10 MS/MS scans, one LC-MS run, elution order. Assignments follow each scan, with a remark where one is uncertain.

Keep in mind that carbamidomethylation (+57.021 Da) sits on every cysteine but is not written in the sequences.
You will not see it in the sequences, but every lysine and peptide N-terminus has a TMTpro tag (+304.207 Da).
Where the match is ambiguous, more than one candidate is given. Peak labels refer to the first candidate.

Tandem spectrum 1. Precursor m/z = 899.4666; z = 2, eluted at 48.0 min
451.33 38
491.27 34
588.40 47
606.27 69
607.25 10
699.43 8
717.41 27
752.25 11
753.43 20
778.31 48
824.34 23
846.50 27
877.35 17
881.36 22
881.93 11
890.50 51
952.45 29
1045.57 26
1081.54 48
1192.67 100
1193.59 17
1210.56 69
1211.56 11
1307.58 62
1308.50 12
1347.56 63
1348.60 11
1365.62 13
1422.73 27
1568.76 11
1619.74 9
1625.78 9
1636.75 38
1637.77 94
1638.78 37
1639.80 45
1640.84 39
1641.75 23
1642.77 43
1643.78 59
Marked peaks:
- 1192.67: y7
- 606.27: b3
- 1210.56: b8
- 1347.56: b9
- 1307.58: y8
- 890.50: parent-18^2+
- 1081.54: b7
- 588.40: y2
- 451.33: y1
- 491.27: b2
- 952.45: b6
- 717.41: y3
- 1422.73: y9
- 846.50: y4
- 1045.57: y6
- 824.34: b5
- 753.43: b4
- 1193.59: y7 isotope
- 1308.50: y8 isotope
- 1211.56: b8 isotope
- 1348.60: b9 isotope
- 607.25: b3 isotope
- 699.43: y3-18
Best match: ADDFAQEEHK, probability 0.99
Bonds covered: 9 of 9

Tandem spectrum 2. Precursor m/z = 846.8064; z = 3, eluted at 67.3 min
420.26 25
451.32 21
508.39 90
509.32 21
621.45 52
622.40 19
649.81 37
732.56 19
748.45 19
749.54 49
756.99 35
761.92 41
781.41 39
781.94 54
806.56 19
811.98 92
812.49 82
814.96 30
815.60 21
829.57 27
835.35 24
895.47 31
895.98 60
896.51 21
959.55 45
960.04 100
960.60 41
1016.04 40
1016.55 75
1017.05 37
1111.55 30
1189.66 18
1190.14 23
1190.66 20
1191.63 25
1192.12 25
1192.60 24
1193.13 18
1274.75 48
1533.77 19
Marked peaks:
- 508.39: y2
- 621.45: y3
- 749.54: y4
- 959.55: b15^2+
- 1016.04: b16^2+
- 781.41: b12^2+
- 895.47: b14^2+
- 509.32: y2 isotope
- 451.32: y1
- 732.56: y11^2+ or y4-17
- 622.40: y3 isotope
Best match: ERIDSVALSNGDEVQIGK, probability 0.90
Bonds covered: 5 of 17

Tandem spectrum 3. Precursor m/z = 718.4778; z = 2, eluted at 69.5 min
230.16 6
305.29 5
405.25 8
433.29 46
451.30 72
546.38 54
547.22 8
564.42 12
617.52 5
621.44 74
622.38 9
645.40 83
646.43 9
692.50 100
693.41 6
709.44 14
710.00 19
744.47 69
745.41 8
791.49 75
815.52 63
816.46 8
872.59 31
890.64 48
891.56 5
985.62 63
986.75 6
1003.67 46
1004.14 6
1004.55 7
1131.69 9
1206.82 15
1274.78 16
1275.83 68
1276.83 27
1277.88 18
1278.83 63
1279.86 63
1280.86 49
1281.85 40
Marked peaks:
- 692.50: y4
- 645.40: b3
- 791.49: y5
- 621.44: y3
- 451.30: y1
- 744.47: b4
- 985.62: b7
- 815.52: b5
- 546.38: b2
- 890.64: y6
- 1003.67: y7
- 433.29: b1
- 872.59: b6
- 709.44: parent-18^2+
- 564.42: y2
- 646.43: b3 isotope
- 622.38: y3 isotope
- 816.46: b5 isotope
- 745.41: b4 isotope
- 405.25: a1
- 547.22: b2 isotope
- 693.41: y4 isotope
- 891.56: y6 isotope
- 617.52: a3
Best match: QLVVAGIK, probability 0.99
Bonds covered: 7 of 7

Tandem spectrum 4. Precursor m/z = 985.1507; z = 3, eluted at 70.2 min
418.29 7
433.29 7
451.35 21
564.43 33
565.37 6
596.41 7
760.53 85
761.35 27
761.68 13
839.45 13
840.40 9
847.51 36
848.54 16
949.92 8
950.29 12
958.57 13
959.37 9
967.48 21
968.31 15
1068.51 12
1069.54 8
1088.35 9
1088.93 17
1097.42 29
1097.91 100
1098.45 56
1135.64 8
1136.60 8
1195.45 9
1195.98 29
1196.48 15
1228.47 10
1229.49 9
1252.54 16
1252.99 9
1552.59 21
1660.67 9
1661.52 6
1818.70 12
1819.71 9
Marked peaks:
- 1097.91: b17^2+
- 760.53: y4
- 847.51: y5
- 564.43: y2
- 1195.98: b19^2+
- 761.35: y4 isotope
- 967.48: b6
- 451.35: y1
- 848.54: y5 isotope
- 968.31: b6 isotope
- 958.57: y6-17
- 839.45: b4
- 1818.70: b14
- 1068.51: b7
- 1228.47: b8
- 959.37: y6-17 isotope
- 840.40: b4 isotope
- 1819.71: b14 isotope
- 1088.35: b17-18^2+
- 1229.49: b8 isotope
- 1660.67: b12
- 1069.54: b7 isotope
- 1135.64: y7
- 433.29: b1
- 596.41: b2
- 565.37: y2 isotope
- 1661.52: b12 isotope
Best match: QYGWGATCTSDESACQSPVLK, probability 0.99
Bonds covered: 12 of 20

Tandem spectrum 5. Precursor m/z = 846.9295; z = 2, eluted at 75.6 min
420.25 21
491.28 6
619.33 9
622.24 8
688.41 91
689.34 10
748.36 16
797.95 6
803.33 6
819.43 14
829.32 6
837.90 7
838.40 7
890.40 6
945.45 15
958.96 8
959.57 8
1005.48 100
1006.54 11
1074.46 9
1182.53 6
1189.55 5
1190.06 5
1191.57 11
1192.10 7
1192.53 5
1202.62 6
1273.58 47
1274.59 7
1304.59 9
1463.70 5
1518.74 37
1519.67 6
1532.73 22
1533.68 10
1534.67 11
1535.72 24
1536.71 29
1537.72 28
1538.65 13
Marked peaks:
- 1005.48: b7
- 688.41: y5
- 1273.58: y11
- 1518.74: b11
- 420.25: b1
- 748.36: b4
- 945.45: y8
- 819.43: b5
- 1191.57: b8
- 1006.54: b7 isotope
- 689.34: y5 isotope
- 1074.46: y9
- 1304.59: b9
- 619.33: b3
- 1274.59: y11 isotope
- 837.90: parent-18^2+
- 1202.62: y10
- 803.33: y6
- 491.28: b2
- 890.40: b6
- 1519.67: b11 isotope
Best match: DAQEAADWLVDR, probability 0.99
Bonds covered: 10 of 11

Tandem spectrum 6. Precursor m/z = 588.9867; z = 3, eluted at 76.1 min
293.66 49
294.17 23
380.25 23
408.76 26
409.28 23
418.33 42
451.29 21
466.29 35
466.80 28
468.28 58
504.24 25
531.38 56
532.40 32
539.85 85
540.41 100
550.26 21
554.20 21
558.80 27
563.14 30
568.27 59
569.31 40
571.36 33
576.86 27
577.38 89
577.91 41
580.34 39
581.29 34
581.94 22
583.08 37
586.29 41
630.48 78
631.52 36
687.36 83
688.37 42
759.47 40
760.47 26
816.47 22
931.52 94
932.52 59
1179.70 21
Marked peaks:
- 931.52: b6
- 539.85: b7^2+
- 687.36: y7
- 630.48: b3
- 568.27: y11^2+
- 932.52: b6 isotope
- 531.38: b2
- 293.66: y6^2+
- 688.37: y7 isotope
- 418.33: b1 or y4
- 586.29: y6
- 759.47: b4
- 583.08: parent-18^3+
- 631.52: b3 isotope
- 408.76: y8-18^2+ or b5^2+
- 380.25: b4^2+
- 816.47: b5
- 1179.70: b8
Best match: LIVEGDFTPAGGER, probability 0.99
Bonds covered: 7 of 13

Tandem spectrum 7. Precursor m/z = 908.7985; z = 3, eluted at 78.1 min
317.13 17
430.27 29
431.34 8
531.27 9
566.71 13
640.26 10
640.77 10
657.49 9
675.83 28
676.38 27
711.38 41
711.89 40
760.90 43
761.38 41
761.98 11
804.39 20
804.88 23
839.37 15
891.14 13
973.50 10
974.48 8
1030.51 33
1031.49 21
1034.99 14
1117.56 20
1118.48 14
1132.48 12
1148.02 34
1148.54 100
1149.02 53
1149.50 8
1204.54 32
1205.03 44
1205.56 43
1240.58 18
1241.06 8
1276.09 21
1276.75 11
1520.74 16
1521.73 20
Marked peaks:
- 1148.54: b21^2+
- 1205.03: b22^2+
- 760.90: b13^2+
- 711.38: b12^2+
- 1030.51: y10
- 430.27: y4
- 675.83: b11^2+
- 804.88: b14^2+
- 1276.09: b24^2+
- 1031.49: y10 isotope
- 1117.56: y11
- 804.39: b5
- 1240.58: b23^2+
- 317.13: y3
- 1520.74: b13
- 839.37: b15-18^2+ or b15-17^2+
- 1034.99: b19^2+
- 1118.48: y11 isotope
- 1132.48: b9
- 973.50: y9
- 657.49: y6
- 531.27: b8^2+
- 431.34: y4 isotope
Best match: EAGIEEAGAFAAVSSGDNSNIIAAR, probability 0.90
Bonds covered: 14 of 24

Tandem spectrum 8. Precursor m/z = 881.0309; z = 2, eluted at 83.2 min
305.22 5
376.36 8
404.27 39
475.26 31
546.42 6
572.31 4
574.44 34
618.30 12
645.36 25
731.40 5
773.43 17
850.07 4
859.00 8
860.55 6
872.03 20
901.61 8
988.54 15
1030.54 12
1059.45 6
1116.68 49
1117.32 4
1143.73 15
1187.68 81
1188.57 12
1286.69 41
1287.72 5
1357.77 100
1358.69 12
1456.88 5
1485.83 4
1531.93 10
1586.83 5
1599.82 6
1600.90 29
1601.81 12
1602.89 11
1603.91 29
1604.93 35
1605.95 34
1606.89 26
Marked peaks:
- 1357.77: y15
- 1187.68: y13
- 1116.68: y12
- 1286.69: y14
- 404.27: b1
- 574.44: b3
- 475.26: b2
- 645.36: b4
- 872.03: parent-18^2+
- 773.43: b6
- 1143.73: b10
- 988.54: y10
- 1030.54: b9
- 1188.57: y13 isotope
- 1358.69: y15 isotope
- 618.30: y6
- 901.61: y9
- 376.36: a1
- 860.55: b7
- 1059.45: y11
- 546.42: a3
- 1287.72: y14 isotope
- 1586.83: b15
- 731.40: y7
- 1485.83: b14
Best match: VAVAGASGLIGTALTR, probability 0.99
Bonds covered: 11 of 15

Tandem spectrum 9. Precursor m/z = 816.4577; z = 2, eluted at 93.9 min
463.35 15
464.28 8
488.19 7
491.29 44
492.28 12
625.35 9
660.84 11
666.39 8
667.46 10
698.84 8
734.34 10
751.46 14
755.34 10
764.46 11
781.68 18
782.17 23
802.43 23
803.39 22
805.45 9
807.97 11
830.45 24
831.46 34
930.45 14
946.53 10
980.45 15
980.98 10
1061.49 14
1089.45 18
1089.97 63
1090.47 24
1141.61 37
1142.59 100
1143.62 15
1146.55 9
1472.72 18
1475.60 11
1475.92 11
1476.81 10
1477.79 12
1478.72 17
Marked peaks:
- 491.29: b1
- 1141.61: y11
- 831.46: a5
- 830.45: y8
- 802.43: b4
- 463.35: a1
- 492.28: b1 isotope
- 755.34: y7-18
Best match: WPVDGLAELATR, probability 0.90
Bonds covered: 2 of 11

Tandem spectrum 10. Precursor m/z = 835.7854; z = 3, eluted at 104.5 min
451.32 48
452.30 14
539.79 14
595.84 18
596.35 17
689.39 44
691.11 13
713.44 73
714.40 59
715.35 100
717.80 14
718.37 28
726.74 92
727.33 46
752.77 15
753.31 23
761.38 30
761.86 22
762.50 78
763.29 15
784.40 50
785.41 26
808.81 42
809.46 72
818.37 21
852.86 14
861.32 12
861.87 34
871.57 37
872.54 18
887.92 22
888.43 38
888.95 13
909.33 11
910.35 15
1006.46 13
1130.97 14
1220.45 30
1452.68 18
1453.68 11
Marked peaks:
- 715.35: y14^2+
- 713.44: y7
- 784.40: y8
- 808.81: b13-18^2+
- 871.57: y9
- 861.87: b14^2+
- 761.38: b12^2+
- 785.41: y8 isotope
- 887.92: b15-18^2+
- 818.37: b13^2+
- 595.84: b9^2+
- 872.54: y9 isotope
- 717.80: b11^2+
- 1130.97: b20^2+
- 1006.46: b7
Best match: DSDSLLAALDESLSAPTGLVAR, probability 0.60

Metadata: The origin of the sample is Streptomyces formicae. Recorded for this sample: material: whole-cell biomass; medium: SFM agar; time: 5 days growth. The peptides come from proteins digested with trypsin. Acquired on Orbitrap Eclipse with CID. Fragment tolerance: 0.5 m/z.